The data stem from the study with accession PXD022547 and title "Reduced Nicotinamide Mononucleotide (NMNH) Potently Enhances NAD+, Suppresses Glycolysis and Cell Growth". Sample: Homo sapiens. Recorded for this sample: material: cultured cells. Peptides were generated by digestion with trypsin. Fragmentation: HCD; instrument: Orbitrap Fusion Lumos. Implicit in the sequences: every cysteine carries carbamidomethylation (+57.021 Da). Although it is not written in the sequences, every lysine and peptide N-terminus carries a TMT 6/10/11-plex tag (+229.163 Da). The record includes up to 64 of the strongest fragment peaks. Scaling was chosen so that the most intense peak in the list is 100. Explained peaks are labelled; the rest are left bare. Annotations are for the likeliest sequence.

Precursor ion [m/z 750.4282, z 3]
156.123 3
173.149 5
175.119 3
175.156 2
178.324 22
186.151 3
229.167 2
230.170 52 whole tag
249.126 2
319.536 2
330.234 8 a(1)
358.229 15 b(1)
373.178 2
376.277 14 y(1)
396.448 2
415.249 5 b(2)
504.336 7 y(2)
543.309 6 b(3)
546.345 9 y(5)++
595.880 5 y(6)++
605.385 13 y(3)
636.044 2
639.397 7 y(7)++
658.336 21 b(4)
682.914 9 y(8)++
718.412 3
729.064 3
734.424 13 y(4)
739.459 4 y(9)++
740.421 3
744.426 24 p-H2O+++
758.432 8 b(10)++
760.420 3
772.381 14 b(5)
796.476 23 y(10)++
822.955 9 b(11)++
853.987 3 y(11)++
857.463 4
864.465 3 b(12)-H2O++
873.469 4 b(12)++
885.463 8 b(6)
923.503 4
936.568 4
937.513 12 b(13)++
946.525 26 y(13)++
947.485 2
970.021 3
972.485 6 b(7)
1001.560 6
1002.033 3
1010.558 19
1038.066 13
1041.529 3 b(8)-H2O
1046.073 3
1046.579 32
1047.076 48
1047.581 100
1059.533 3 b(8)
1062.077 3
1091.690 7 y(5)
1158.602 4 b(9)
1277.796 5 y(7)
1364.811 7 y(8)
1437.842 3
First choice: QGQDNLSSVKETQK
Confidence: 99%
Other contenders: none close
Molecular formula: C87[13C]12H168N23[15N]3O32
Matched intensity: 53%
Cleavages seen: 13 of 13
Source protein: Endoplasmic reticulum resident protein 29 (ERP29, P30040)
Location: 183-196
Residues whose order the peaks leave open: none